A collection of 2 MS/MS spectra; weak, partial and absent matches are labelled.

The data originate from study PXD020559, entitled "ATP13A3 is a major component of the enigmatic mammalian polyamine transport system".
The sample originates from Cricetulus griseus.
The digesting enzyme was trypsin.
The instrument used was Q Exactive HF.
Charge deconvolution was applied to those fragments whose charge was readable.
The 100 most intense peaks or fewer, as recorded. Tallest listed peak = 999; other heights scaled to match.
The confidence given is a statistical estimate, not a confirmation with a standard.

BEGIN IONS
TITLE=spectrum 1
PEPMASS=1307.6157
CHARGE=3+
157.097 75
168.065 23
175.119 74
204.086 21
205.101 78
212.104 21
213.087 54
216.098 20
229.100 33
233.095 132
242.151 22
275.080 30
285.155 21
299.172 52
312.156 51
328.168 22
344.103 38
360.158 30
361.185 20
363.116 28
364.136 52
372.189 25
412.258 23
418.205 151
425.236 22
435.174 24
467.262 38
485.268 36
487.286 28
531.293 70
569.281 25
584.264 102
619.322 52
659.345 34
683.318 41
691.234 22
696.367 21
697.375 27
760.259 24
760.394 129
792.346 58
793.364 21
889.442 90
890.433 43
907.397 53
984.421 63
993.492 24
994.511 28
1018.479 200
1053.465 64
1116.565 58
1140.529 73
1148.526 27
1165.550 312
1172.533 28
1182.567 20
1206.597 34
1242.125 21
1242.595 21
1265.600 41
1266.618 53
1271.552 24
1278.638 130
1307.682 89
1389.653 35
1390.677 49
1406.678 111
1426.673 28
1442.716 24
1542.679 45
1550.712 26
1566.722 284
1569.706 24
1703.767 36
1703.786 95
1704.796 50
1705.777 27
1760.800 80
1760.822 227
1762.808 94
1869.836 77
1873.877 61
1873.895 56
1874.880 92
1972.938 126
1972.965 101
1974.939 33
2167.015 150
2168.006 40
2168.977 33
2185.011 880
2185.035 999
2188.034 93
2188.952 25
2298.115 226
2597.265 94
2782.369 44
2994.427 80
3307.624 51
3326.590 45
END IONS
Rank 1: TMMAC[+57.0215]GGSIQTSVN[+0.9840]ALIPDVLGHC[+57.0215]QLFEETQIGGER - about even
Annotated peaks: 175.119 = y1, 205.101 = a2, 213.087 = int PD, 233.095 = b2, 242.151 = int IQ, 275.080 = int C[+57.0215]GG, 299.172 = int QIG, 312.156 = int PDV, 361.185 = y3, 363.116 = int MAC[+57.0215], 364.136 = b3, 372.189 = y7-NH3^2, 418.205 = y4, 425.236 = int IPDV, 435.174 = b4, 531.293 = y5, 619.322 = int PDVLGH, 659.345 = y6, 691.234 = b7-H2O, 760.394 = y7, 889.442 = y8, 1018.479 = y9, 1148.526 = y10-NH3, 1165.550 = y10, 1278.638 = y11, 1389.653 = y12-NH3, 1406.678 = y12, 1442.716 = y26^2, 1566.722 = y13, 1703.786 = y14, 1704.796 = y14+i, 1760.800 = y15, 1873.877 = b35^2, 1873.895 = y16, 1972.965 = y17, 2167.015 = y19-H2O, 2168.006 = y19-H2O+i, 2185.035 = y19, 2298.115 = y20, 2597.265 = y23, 2994.427 = y27-H2O, 3326.590 = y31

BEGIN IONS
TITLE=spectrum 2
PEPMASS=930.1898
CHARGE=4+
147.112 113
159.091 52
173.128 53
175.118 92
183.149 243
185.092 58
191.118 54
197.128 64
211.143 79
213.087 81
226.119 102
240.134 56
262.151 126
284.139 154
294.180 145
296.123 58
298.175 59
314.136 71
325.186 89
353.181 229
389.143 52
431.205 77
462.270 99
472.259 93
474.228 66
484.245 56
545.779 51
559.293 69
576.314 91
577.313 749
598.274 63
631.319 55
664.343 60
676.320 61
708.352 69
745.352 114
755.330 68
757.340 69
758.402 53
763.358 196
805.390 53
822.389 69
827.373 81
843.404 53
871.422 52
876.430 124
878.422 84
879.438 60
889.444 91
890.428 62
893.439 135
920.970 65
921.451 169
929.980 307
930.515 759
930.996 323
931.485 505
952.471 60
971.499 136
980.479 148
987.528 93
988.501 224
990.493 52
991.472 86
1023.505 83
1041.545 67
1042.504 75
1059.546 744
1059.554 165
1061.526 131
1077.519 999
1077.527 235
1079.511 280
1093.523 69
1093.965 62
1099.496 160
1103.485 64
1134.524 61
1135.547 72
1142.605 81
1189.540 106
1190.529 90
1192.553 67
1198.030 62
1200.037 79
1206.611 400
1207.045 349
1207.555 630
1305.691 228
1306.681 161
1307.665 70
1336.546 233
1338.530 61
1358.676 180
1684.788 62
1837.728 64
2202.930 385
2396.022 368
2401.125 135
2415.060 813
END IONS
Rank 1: KIGYNPDTVAFVPISGWNGDNMLEPSANMPWFK and a sodium ion in place of a proton (+21.982 Da), position not fixed by the fragments - highly likely
Annotated peaks: 147.112 = y1, 159.091 = immonium W, 183.149 = int PI-CO, 185.092 = int PS, 197.128 = int VP, 211.143 = int PI, 213.087 = int PD, 284.139 = int PW, 294.180 = y2, 296.123 = int PDT-H2O, 298.175 = int PIS, 314.136 = int PDT, 431.205 = int PWF, 462.270 = b4, 559.293 = b5-NH3, 576.314 = b5, 577.313 = y4, 708.352 = y5, 758.402 = b14^2, 822.389 = y6, 871.422 = b8-H2O, 889.444 = b8, 893.439 = y7, 971.499 = b9-NH3, 980.479 = y8, 988.501 = b9, 1041.545 = b10-H2O, 1042.504 = b10-NH3, 1059.546 = b10, 1077.519 = y9, 1134.524 = b21^2, 1189.540 = y10-NH3, 1198.030 = y21-H2O^2, 1200.037 = b22^2, 1206.611 = b11, 1207.045 = y21^2, 1207.555 = y21^2+i, 1305.691 = b12, 2202.930 = y19, 2396.022 = y21-NH3